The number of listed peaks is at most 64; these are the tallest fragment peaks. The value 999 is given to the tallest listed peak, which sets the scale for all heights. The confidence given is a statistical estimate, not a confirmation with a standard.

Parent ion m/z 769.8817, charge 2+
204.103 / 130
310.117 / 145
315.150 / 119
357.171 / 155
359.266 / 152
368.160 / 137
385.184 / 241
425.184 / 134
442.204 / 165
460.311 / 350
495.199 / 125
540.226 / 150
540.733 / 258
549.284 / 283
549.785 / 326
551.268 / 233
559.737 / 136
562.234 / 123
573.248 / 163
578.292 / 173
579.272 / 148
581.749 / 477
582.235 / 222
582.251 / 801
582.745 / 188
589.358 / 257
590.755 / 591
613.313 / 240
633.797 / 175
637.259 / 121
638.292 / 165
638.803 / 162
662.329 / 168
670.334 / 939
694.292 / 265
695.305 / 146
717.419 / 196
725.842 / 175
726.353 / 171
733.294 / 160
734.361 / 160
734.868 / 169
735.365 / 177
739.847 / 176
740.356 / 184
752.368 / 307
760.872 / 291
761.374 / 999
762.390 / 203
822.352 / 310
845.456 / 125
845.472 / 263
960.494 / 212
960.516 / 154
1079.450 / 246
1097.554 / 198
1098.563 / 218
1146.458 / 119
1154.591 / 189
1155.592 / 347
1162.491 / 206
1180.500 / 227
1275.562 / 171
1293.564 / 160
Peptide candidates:
1) AQNAGHDQQETIVK	confident, 99%
PTMs: none
Error: +0.2 ppm
Intensity explained: 66%
Precursor neutral mass: 1537.749 Da
Peptide ends: one end was not made by the enzyme
Residues whose order the peaks leave open: I12-K14
Peak identities: 310.117: internal GHD, 359.266: y3, 368.160: b4-NH3, 385.184: b4, 425.184: b5-NH3, 442.204: b5, 460.311: y4, 540.226: b10++, 549.284: y9++, 549.785: y9++ M+1, 551.268: a6, 562.234: b6-NH3, 579.272: b6, 581.749: b11-H2O++, 582.235: b11-NH3++, 589.358: y5, 590.755: b11++, 613.313: y11++, 638.292: b12-H2O++, 670.334: y12++, 694.292: b7, 717.419: y6, 725.842: y13-NH3++, 734.361: y13++, 734.868: y13++ M+1, 735.365: y13++ M+2, 760.872: precursor-H2O++, 761.374: precursor-NH3++, 822.352: b8, 845.472: y7, 960.494: y8, 1079.450: b10, 1097.554: y9, 1098.563: y9 M+1, 1154.591: y10, 1162.491: b11-H2O, 1180.500: b11, 1275.562: b12-H2O

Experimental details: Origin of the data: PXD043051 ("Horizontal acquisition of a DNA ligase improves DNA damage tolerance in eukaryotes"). Taxonomy: Adineta vaga. The sample: material: whole animal soluble protein extract. Protein cleavage by trypsin. Recorded on timsTOF Pro.